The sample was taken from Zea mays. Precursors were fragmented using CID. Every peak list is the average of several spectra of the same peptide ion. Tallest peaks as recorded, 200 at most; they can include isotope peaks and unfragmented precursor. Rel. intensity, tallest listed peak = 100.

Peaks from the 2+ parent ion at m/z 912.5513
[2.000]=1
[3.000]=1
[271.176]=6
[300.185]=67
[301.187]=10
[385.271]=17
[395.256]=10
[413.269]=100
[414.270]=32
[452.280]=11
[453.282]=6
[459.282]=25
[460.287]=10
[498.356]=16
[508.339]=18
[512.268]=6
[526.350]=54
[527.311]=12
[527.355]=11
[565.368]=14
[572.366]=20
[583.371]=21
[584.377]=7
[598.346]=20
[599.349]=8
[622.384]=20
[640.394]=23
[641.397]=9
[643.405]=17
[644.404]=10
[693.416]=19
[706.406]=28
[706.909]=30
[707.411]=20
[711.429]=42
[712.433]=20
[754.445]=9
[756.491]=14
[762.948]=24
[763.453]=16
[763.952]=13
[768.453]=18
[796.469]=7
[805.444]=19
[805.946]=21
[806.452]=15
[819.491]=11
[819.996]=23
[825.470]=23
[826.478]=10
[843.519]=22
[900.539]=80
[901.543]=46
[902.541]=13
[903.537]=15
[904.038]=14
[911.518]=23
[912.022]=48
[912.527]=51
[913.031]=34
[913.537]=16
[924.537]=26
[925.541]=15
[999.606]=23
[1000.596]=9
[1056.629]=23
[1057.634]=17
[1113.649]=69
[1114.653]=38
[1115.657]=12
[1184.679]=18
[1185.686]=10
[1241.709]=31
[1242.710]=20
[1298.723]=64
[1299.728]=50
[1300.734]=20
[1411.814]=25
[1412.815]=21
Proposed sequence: SVLILGGAGGVGSLAIQLAK
Chance of being right: 99%
Calculated mass: 1823.0880 Da | Residues whose order the peaks leave open: S1-V2, Q17-K20
Matched peaks:
b3 300.185
b3 iso1 301.187
a4 385.271
b4-H2O 395.256
b4 413.269
b4 iso1 414.270
y4 459.282
y4 iso1 460.287
a5 498.356
b5-H2O 508.339
b5 526.350
b5 iso1 527.355
b6-H2O 565.368
y5 572.366
b6 583.371
b6 iso1 584.377
b7-H2O 622.384
b7 640.394
b7 iso1 641.397
y6 643.405
y6 iso1 644.404
b8-H2O 693.416
y16²⁺ 706.406
y16²⁺ iso1 706.909
y16²⁺ iso2 707.411
b8 711.429
b8 iso1 712.433
y17-NH3²⁺ 754.445
y7 756.491
y17²⁺ 762.948
y17²⁺ iso1 763.453
y17²⁺ iso2 763.952
b9 768.453
y18²⁺ 819.491
b10 825.470
b10 iso1 826.478
y8 843.519
y9 900.539
y9 iso1 901.543
y9 iso2 902.541
precursor-H2O²⁺ 903.537
precursor-H2O²⁺ iso1 904.038
precursor²⁺ 912.527
precursor²⁺ iso1 913.031
precursor²⁺ iso2 913.537
b11 924.537
b11 iso1 925.541
y10 999.606
y10 iso1 1000.596
y11 1056.629
y11 iso1 1057.634
y12 1113.649
y12 iso1 1114.653
y12 iso2 1115.657
y13 1184.679
y13 iso1 1185.686
y14 1241.709
y14 iso1 1242.710
y15 1298.723
y15 iso1 1299.728
y15 iso2 1300.734
y16 1411.814
y16 iso1 1412.815